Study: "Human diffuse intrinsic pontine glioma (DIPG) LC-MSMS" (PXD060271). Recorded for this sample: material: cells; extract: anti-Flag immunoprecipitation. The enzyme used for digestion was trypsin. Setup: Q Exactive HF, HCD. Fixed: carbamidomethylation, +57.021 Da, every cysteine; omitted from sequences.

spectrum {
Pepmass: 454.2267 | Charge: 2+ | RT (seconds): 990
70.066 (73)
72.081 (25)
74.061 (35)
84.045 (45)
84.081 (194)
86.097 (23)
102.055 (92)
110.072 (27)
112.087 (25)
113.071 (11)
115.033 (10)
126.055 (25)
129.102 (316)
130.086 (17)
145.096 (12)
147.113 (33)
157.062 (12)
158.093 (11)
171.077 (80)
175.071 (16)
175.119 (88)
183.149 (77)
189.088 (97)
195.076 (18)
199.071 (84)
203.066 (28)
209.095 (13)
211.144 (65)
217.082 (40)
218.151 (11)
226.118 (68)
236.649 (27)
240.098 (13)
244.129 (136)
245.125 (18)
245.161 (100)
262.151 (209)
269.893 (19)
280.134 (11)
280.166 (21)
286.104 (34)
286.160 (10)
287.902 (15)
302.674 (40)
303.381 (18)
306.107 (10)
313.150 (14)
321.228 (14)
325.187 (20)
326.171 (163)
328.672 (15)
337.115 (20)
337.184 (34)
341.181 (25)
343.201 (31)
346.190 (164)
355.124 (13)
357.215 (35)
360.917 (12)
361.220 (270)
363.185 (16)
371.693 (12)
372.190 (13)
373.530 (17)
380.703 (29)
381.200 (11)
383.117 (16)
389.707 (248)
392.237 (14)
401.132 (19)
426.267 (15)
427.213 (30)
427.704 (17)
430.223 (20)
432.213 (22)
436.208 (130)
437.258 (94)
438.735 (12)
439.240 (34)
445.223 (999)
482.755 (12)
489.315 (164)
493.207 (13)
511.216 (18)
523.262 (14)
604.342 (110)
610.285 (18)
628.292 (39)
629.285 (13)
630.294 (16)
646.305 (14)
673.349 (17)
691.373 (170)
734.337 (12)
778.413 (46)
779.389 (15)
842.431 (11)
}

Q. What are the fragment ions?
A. 175.12 is y1 +R; 262.15 is y2 +S; 361.22 is y3 +V; 489.32 is y4 +K; 245.16 is y4++; 604.34 is y5 +D; 302.67 is y5++; 691.37 is y6 +S; 346.19 is y6++; 778.41 is y7 +S; 389.71 is y7++; 217.08 is b2 +ES; 646.31 is b6; 158.09 is y1-NH3; 245.13 is y2-NH3; 236.65 is y4-NH3++; 337.18 is y6-H2O++; 380.70 is y7-H2O++; 199.07 is b2-H2O; 286.10 is b3-H2O; 401.13 is b4-H2O; 628.29 is b6-H2O; 629.29 is b6-NH3; 102.06 is a1; 189.09 is a2; 445.22 is p-H2O++; 157.06 is SS-H2O internal; 175.07 is SS internal; 203.07 is SD internal; 244.13 is DK internal; 72.08 is imm. V; 84.05 is imm. E-H2O; 84.08 is imm. K-NH3; 112.09 is imm. R-NH3

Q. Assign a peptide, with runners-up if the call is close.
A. ESSDKVSR
P(correct): 0.99
Close rivals: none

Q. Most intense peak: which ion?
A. The signal at m/z 445.223 is annotated p-H2O++: the whole peptide after loss of water.